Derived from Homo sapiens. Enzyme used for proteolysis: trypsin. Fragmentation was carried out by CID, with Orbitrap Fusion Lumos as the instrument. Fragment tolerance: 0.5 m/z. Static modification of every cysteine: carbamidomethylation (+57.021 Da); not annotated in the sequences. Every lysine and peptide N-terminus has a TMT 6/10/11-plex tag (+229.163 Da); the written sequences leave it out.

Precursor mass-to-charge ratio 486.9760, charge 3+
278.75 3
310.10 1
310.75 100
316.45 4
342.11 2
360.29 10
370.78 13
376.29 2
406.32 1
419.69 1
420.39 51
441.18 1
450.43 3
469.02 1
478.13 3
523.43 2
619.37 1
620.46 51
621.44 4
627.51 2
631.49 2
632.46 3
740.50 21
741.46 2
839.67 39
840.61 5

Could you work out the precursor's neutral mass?
Take the m/z, subtract 1.00728, multiply what remains by 3, and you get 1457.906 Da.

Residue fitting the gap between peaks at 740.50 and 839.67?
The match is valine (V): gap 99.17, residue mass 99.07.

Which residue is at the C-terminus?
K = lysine.

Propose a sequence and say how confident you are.
VQGLLVPM[+15.9949]K
How sure: 99%

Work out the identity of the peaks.
310.75 is y_3++ | 620.46 is y_3 | 420.39 is b_6++ | 839.67 is b_6 | 740.50 is b_5 | 370.78 is b_5++ | 360.29 is y_4++ | 840.61 is b_6 iso1 | 621.44 is y_3 iso1 | 741.46 is b_5 iso1 | 523.43 is y_2 | 376.29 is y_1 | 627.51 is b_4